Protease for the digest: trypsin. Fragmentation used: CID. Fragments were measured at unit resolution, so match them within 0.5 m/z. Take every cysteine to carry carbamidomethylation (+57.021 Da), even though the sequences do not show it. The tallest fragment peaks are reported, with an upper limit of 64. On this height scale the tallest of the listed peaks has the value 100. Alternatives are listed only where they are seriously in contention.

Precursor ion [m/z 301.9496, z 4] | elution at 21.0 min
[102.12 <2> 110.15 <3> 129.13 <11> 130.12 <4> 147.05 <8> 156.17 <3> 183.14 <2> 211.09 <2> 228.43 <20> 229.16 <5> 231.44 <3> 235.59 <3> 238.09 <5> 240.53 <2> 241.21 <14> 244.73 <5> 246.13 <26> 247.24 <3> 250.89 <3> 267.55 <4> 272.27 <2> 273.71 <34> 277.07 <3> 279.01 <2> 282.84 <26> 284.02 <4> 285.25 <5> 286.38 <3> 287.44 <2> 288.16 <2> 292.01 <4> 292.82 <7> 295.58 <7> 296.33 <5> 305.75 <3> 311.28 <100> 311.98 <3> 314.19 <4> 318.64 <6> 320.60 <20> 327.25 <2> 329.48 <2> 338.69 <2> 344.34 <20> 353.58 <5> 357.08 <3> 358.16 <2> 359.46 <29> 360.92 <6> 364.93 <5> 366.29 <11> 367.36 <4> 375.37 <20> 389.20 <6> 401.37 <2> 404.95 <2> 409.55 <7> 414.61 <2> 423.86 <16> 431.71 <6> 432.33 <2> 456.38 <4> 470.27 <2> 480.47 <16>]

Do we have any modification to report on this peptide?
No, nothing to report.

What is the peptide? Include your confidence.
{"HKIEKLPLVK": 0.99}

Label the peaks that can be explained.
129.13 [y1-H2O], 147.05 [y1], 246.13 [y2], 320.60 [b8^3+], 359.46 [y3], 366.29 [b6-H2O^2+], 375.37 [b6^2+], 423.86 [b7^2+], 456.38 [y4], 480.47 [b8^2+]

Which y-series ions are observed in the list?
y1, y2, y3 and y4.

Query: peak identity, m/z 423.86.
The ion observed at m/z 423.86 is b7^2+. It represents the first 7 residues (HKIEKLP), charge 2+.

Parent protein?
Inosine-5'-monophosphate dehydrogenase (guaB, P65169), residues 181 to 190.